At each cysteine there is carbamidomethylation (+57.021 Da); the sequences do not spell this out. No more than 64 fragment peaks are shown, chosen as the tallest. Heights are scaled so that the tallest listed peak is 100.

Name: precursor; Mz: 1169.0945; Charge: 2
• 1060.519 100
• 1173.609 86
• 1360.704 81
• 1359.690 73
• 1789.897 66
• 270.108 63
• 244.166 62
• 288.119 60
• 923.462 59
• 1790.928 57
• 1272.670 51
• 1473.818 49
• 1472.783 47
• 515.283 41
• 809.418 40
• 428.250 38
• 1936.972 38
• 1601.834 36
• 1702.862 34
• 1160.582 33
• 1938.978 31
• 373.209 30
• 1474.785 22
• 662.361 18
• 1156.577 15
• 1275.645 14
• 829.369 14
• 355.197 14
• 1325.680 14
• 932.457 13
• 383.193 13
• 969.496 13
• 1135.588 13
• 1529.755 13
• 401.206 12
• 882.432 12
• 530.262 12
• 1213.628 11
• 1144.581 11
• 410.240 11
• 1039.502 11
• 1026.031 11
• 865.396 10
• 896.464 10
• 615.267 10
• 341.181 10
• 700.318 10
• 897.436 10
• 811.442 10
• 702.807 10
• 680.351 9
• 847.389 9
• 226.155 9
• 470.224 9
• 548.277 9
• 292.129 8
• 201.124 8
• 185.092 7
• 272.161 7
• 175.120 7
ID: ESALFSTELSVLHNFFSPSPK
Assignment confidence: almost certain, 99%
Modified residues: none
Chemical formula: C108H161N25O33
Calculated monoisotopic mass: 2336.1689 Da
Backbone bonds with an ion: 16 of 20
Taxon: Homo sapiens
Order not shown by the fragments: E1-A3, P18-S19, P20-K21
Peak assignments: int SP = 185.092, int LS = 201.124, y2-H2O = 226.155, y2 = 244.166, b3-H2O = 270.108, int SAL = 272.161, b3 = 288.119, a4 = 373.209, b4-H2O = 383.193, b4 = 401.206, y4-H2O = 410.240, y4 = 428.250, y5 = 515.283, b5-H2O = 530.262, b5 = 548.277, y6 = 662.361, y12^2 = 680.351, y7 = 809.418, b8-H2O = 847.389, b8 = 865.396, y8 = 923.462, y9 = 1060.519, y10-NH3 = 1156.577, precursor-NH3^2 = 1160.582, y10 = 1173.609, y11 = 1272.670, y12 = 1359.690, y12+i = 1360.704, y13 = 1472.783, y14 = 1601.834, y15 = 1702.862, y16 = 1789.897, y17 = 1936.972

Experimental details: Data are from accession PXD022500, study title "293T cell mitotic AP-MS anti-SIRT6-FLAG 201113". organism=Homo sapiens. Experimental condition: strain: HEK293T; material: cells; treatment: paclitaxel (mitotic arrest); time: mitosis; medium: DMEM with 10% fetal bovine serum; extract: anti-FLAG immunoprecipitation, in-gel digest. Cleavage enzyme: trypsin. The instrument was Q Exactive HF, and the fragmentation method was HCD.